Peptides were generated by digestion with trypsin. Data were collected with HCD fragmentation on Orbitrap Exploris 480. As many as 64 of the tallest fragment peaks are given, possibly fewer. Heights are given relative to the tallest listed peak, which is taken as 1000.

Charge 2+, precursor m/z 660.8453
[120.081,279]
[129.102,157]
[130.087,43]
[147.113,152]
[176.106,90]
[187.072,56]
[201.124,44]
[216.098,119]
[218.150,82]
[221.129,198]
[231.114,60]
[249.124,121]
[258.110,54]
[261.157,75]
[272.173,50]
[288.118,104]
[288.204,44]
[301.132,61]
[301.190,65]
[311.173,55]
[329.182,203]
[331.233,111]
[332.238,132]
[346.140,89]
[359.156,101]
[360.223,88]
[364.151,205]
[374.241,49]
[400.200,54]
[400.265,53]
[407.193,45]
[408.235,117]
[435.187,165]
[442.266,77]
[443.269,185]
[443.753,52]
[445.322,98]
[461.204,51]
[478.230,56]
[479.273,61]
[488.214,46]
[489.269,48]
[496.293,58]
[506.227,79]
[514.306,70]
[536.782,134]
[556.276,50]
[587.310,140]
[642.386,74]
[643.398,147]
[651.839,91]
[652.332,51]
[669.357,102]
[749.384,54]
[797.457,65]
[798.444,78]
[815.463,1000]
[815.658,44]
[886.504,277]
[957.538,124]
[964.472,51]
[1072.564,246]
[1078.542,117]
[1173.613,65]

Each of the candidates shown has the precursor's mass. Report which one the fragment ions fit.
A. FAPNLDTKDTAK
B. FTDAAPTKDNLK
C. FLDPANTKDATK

Option B, FTDAAPTKDNLK. Ion matches (b and y): 4 for A, 17 for B and 4 for C.

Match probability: 99%
Fragment assignments:
815.463  y7
120.081  imm(F)
886.504  y8
1072.564  y10
364.151  b3
221.129  a2
435.187  b4
129.102  y1-H2O
147.113  y1
587.310  y11^2
536.782  y10^2
957.538  y9
249.124  b2
408.235  y7^2
288.118  internal TDA
669.357  internal PTKDNL
359.156  internal TDAA
651.839  precursor-H2O^2
346.140  b3-H2O
506.227  b5
798.444  y7-NH3
797.457  y7-H2O
1173.613  y11
479.273  y9^2
231.114  b2-H2O
187.072  internal DA
478.230  a5
258.110  internal DAA
443.753  y8^2
652.332  precursor-NH3^2
556.276  internal PTKDN
374.241  y3
489.269  y4
488.214  b5-H2O
407.193  a4
130.087  y1-NH3